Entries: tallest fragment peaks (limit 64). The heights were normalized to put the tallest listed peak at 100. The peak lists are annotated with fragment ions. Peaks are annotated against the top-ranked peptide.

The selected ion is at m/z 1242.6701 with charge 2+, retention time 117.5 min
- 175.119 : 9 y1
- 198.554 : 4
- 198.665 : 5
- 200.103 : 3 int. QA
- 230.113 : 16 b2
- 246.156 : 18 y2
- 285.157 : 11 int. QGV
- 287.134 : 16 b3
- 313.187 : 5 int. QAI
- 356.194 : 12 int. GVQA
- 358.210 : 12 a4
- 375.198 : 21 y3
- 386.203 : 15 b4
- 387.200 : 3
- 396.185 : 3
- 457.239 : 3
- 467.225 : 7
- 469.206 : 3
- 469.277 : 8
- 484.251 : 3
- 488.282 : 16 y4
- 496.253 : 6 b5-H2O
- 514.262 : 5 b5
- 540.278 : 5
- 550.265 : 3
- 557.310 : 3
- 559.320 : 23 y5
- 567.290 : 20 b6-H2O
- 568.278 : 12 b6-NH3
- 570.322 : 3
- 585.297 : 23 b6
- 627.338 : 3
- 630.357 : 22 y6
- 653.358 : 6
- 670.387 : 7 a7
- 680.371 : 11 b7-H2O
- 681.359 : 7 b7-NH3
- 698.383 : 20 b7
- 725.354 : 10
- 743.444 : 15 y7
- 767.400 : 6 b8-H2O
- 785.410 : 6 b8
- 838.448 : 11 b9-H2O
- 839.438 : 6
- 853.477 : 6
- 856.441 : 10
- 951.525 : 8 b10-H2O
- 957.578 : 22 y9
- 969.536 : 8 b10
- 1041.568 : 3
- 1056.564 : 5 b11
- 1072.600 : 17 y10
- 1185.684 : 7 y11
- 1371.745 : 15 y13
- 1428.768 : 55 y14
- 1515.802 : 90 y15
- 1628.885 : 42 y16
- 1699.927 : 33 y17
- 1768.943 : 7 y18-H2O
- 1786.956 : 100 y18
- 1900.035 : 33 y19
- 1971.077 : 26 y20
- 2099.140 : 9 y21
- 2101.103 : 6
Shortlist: {"TQGVQAISALSGEGLDTLLAAIEAR": "99%"}
Elemental formula: C106H182N30O38; Theoretical neutral mass: 2483.3231 Da; Error: +1.0 ppm; Matched intensity: 89%; Cleavages seen: 21 of 24; Observed mass: 2483.326 Da; Order not fixed by the main ion series: T1-Q2, E13-G14, T17-L18

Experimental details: Derived from Paracoccus denitrificans SD1. Sample details: material: cells. The digest was prepared with trypsin. MS instrument: Orbitrap Exploris 480 | fragmentation: HCD.